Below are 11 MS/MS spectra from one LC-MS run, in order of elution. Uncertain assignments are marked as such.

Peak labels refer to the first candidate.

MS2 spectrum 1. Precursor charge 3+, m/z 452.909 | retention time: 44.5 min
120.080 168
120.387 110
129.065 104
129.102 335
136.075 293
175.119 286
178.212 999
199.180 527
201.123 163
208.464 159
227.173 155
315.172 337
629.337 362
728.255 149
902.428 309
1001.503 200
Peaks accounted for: 175.119 y1 | 199.180 a2 | 227.173 b2 | 315.172 y4(2+) | 629.337 y4 | 902.428 y7 | 1001.503 y8
Candidate: IIEVGDTPK(gg)DR
Confidence in the match: almost certain
Close rivals: none close
Chemical formula: C57H97N17O21; Matched intensity: 47%; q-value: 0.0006

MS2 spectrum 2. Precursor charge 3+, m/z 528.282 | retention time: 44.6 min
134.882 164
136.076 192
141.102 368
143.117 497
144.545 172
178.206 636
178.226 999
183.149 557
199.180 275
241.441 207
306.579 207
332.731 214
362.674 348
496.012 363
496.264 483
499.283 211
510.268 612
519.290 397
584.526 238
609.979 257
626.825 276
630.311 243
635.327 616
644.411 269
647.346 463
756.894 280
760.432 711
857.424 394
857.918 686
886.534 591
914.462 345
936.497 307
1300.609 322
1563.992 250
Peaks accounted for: 362.674 b6(2+) | 519.290 y5 | 626.825 y12-NH3(2+) | 630.311 y6-NH3 | 635.327 y12(2+) | 647.346 y6 | 760.432 y7 | 936.497 b8
Candidate: AK(gg)DGTHVLQGLSSR
Confidence in the match: highly likely
Close rivals: none close
Chemical formula: C65H111N23O23; Matched intensity: 26%; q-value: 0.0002; Organism: Homo sapiens

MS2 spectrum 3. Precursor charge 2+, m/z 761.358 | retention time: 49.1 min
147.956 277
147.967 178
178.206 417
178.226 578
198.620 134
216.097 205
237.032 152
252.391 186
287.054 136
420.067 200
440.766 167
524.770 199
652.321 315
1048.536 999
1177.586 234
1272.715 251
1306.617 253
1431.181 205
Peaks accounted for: 216.097 b2 | 524.770 y8(2+) | 652.321 y5 | 1048.536 y8 | 1177.586 y9 | 1306.617 y10
Candidate: SQEEPGK(gg)GSFWR
Confidence in the match: highly likely
Close rivals: none close
Chemical formula: C66H96N20O22; Matched intensity: 43%; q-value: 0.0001

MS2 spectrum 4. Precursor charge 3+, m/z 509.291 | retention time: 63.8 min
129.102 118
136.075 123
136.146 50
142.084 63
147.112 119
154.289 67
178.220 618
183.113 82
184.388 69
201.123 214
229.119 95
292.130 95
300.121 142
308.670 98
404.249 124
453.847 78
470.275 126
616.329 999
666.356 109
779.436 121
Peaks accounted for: 129.102 y1-H2O | 147.112 y1 | 201.123 a2 | 229.119 b2 | 300.121 internal-PDS | 308.670 y6(2+) | 404.249 y4 | 470.275 internal-NK(gg)L | 616.329 y6 | 666.356 b5-H2O | 779.436 b6-H2O
Candidate: EVVNK(gg)LIPDSIGK
Confidence in the match: highly likely
Close rivals: none close
Chemical formula: C67H116N18O22; Matched intensity: 65%; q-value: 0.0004; Organism: Homo sapiens

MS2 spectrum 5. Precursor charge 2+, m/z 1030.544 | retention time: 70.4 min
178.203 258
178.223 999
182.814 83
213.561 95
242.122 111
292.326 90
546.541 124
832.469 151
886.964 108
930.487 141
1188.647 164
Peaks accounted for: 832.469 y7 | 886.964 y15(2+) | 930.487 y16(2+) | 1188.647 y10
Candidate: ISSPTGSK(gg)DLQMVNISLR
Confidence in the match: about even
Close rivals: none close

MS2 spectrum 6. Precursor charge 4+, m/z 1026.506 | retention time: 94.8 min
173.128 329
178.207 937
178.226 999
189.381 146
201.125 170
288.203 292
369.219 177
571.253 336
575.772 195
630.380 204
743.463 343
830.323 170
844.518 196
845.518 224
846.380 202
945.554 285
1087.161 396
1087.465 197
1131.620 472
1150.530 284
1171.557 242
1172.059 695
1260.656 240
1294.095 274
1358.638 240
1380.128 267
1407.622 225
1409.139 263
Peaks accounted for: 173.128 a2 | 201.125 b2 | 630.380 y5 | 743.463 y6 | 844.518 y7 | 945.554 y8 | 1087.161 b27(3+) | 1131.620 y10 | 1171.557 b19(2+) | 1260.656 y11
Candidate: SISVC(cam)QK(gg)ELNTLC(cam)SELHVEPFQEEGETTILQLEK
Confidence in the match: about even
Close rivals: none close

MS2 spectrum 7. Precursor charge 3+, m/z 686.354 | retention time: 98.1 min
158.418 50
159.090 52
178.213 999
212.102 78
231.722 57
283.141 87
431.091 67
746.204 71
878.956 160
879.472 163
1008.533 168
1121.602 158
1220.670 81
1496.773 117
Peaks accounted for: 159.090 immonium W | 212.102 b3-H2O | 283.141 b4-H2O | 878.956 y12(2+) | 879.472 y5 | 1008.533 y6 | 1121.602 y7 | 1220.670 y8 | 1496.773 y10
Candidate: AASAPYFEVLEK(gg)WIYR
Confidence in the match: highly likely
Close rivals: none close
Chemical formula: C98H141N23O26; Matched intensity: 46%; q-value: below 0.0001; Organism: Homo sapiens

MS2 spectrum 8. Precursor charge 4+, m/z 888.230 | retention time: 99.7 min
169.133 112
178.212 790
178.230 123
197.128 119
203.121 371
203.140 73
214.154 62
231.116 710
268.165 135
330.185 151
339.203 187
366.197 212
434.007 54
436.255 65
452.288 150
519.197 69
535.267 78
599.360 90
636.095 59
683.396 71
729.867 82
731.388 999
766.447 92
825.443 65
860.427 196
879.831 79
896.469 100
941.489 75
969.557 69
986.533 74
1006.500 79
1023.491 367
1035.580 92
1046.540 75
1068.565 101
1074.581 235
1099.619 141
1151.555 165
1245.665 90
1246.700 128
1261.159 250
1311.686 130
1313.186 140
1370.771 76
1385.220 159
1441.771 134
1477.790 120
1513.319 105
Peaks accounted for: 169.133 internal-VP-CO | 197.128 internal-VP | 203.121 a2 | 231.116 b2 | 268.165 internal-PVA | 330.185 b3 | 339.203 internal-PIQ | 366.197 y6(2+) | 436.255 internal-PPIQ | 452.288 internal-PVAAL | 535.267 y4 | 729.867 y12(2+) | 731.388 y6 | 860.427 y7 | 1023.491 y8 | 1151.555 y9 | 1261.159 y20(2+) | 1311.686 y21(2+) | 1385.220 y22(2+) | 1441.771 y23(2+)
Candidate: MVVPVAALFTPLK(gg)ERPDLPPIQYEPVLC(cam)SR
Confidence in the match: highly likely
Close rivals: none close
Chemical formula: C162H261N41O44S2; Matched intensity: 59%; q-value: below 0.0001; Organism: Homo sapiens

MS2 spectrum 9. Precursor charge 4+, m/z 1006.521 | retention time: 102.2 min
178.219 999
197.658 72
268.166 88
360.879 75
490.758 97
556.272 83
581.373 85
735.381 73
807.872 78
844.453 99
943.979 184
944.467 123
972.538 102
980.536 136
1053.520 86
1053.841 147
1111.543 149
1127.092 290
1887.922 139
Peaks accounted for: 268.166 internal-PAV | 490.758 b9(2+) | 556.272 b10(2+) | 735.381 b14(2+) | 844.453 y7 | 943.979 y16(2+) | 1111.543 b10 | 1127.092 y20(2+)
Candidate: THLSEEVLAMLSASSTLPAVVPAGC(cam)SSK(gg)IQPLDVC(cam)IK
Confidence in the match: about even
Close rivals: none close

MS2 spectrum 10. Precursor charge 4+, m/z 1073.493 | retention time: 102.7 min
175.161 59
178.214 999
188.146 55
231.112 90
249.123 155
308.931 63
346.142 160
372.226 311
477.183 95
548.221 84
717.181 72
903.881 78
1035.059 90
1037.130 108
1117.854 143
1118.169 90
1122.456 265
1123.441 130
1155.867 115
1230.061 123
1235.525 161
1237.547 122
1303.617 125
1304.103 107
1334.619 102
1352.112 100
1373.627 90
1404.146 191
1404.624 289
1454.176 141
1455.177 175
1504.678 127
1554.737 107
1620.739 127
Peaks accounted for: 249.123 a2 | 346.142 b3-H2O | 372.226 y3 | 477.183 b4-H2O | 548.221 b5-H2O | 1122.456 y9 | 1235.525 y10 | 1334.619 y11 | 1352.112 y22-NH3(2+) | 1404.146 y23(2+) | 1554.737 y26(2+)
Candidate: EFSMADFLLETTVSDFGQSHLTEEK(gg)VISDC(cam)EC(cam)VPQK
Confidence in the match: about even
Close rivals: none close

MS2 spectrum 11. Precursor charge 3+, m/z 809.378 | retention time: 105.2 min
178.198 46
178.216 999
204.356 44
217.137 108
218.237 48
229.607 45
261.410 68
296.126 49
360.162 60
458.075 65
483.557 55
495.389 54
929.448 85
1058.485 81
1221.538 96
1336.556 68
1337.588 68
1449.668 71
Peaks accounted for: 217.137 a2 | 360.162 b3 | 929.448 y6 | 1058.485 y7 | 1221.538 y8 | 1336.556 y9 | 1449.668 y10
Candidate: MLDLLEDFLDYEGYK(gg)YER
Confidence in the match: highly likely
Close rivals: none close
Chemical formula: C110H160N24O36S; Matched intensity: 27%; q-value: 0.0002; Organism: Homo sapiens

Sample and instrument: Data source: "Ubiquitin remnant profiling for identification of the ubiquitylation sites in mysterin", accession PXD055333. Sample source (organism): Homo sapiens. Experimental condition: strain: HEK293T; material: cells; genotype: mysterin RING finger mutant (H4014N) overexpression; extract: K-ε-GG ubiquitin remnant peptide enrichment. The protease used was trypsin. The peptide ions were fragmented by HCD; the mass spectrometer was Orbitrap Fusion Lumos.